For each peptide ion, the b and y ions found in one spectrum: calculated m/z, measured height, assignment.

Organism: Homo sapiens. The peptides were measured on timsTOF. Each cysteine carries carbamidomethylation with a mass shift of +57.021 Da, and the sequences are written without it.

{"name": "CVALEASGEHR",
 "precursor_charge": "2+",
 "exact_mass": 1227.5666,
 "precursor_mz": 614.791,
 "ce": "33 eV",
 "msms": [[260.106,210,"b_2"],[312.178,276,"y_2"],[331.143,593,"b_3"],[441.220,262,"y_3"],[444.228,308,"b_4"],[498.242,227,"y_4"],[573.270,300,"b_5"],[585.274,259,"y_5"],[644.307,144,"b_6"],[656.311,999,"y_6"],[731.339,374,"b_7"],[785.354,233,"y_7"],[898.438,786,"y_8"],[917.403,107,"b_9"],[969.475,584,"y_9"],[1068.543,144,"y_10"]]}

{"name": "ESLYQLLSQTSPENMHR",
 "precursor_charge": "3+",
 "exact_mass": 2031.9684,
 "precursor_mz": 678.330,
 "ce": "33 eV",
 "msms": [[312.178,642,"y_2"],[330.166,621,"b_3"],[343.656,642,"y_5++"],[392.182,918,"y_6++"],[435.698,751,"y_7++"],[443.218,167,"y_3"],[486.222,616,"y_8++"],[493.229,654,"b_4"],[550.251,761,"y_9++"],[557.261,659,"y_4"],[593.767,556,"y_10++"],[621.288,383,"b_5"],[650.309,918,"y_11++"],[686.304,383,"y_5"],[706.851,961,"y_12++"],[734.372,605,"b_6"],[770.880,999,"y_13++"],[783.357,934,"y_6"],[847.456,302,"b_7"],[852.412,907,"y_14++"],[870.389,788,"y_7"],[908.954,475,"y_15++"],[934.488,508,"b_8"],[952.470,383,"y_16++"],[971.436,691,"y_8"],[1099.495,227,"y_9"],[1186.527,330,"y_10"],[1299.611,351,"y_11"],[1412.695,146,"y_12"]]}

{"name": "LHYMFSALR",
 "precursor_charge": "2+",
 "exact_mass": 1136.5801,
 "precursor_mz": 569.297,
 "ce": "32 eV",
 "msms": [[251.150,813,"b_2"],[359.240,268,"y_3"],[414.214,611,"b_3"],[446.272,369,"y_4"],[545.254,289,"b_4"],[593.341,789,"y_5"],[692.323,188,"b_5"],[724.381,554,"y_6"],[850.392,90,"b_7"],[887.444,999,"y_7"],[963.476,164,"b_8"],[1024.503,186,"y_8"]]}

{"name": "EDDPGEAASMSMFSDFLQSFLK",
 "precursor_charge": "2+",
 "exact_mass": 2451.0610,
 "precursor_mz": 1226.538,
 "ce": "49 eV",
 "msms": [[494.297,275,"y_4"],[514.178,979,"b_5"],[622.356,456,"y_5"],[714.258,999,"b_7"],[735.440,429,"y_6"],[785.295,469,"b_8"],[1003.367,476,"b_10"],[1090.399,261,"b_11"],[1368.508,248,"b_13"]]}

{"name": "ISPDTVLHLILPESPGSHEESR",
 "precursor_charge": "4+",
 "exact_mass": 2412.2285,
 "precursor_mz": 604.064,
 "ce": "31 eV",
 "msms": [[449.704,481,"y_8++"],[493.220,737,"y_9++"],[520.236,177,"y_4"],[606.268,999,"y_11++"],[662.810,408,"y_12++"],[744.327,286,"y_6"],[758.424,238,"b_14++"],[801.349,292,"y_7"],[863.462,652,"b_8"],[947.507,530,"b_18++"],[985.433,158,"y_9"],[1058.537,493,"y_19++"]]}

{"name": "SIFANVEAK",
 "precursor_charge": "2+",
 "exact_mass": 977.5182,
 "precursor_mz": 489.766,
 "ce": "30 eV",
 "msms": [[218.150,432,"y_2"],[347.193,618,"y_3"],[348.192,595,"b_3"],[419.229,258,"b_4"],[446.261,494,"y_4"],[533.272,483,"b_5"],[560.304,326,"y_5"],[631.341,763,"y_6"],[632.340,270,"b_6"],[778.409,999,"y_7"]]}

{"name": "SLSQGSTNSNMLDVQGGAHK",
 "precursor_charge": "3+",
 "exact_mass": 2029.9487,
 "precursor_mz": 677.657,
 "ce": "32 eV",
 "msms": [[406.206,828,"y_8++"],[412.230,628,"y_4"],[416.214,904,"b_4"],[473.235,409,"b_5"],[597.310,647,"y_6"],[696.379,466,"y_7"],[779.868,875,"y_15++"],[808.378,866,"y_16++"],[811.406,333,"y_8"],[915.924,999,"y_18++"],[924.490,771,"y_9"],[1107.474,295,"b_11"],[1256.605,495,"y_12"],[1471.696,323,"y_14"]]}